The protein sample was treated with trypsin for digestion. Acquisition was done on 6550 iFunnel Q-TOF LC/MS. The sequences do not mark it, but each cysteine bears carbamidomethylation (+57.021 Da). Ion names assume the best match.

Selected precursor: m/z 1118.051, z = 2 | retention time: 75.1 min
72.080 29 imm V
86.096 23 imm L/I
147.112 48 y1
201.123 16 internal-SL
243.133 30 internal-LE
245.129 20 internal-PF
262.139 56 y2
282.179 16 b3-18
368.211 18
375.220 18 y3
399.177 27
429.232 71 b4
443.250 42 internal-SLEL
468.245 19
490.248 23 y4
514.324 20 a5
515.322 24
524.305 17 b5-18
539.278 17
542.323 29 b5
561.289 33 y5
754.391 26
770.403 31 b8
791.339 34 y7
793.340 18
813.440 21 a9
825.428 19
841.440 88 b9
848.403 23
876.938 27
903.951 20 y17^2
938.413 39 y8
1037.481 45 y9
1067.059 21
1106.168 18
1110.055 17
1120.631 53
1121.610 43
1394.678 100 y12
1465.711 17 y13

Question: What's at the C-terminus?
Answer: Lysine, symbol K.

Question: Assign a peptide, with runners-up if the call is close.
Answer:
* VSLELGGNAPFIVFDDADLDK (99%)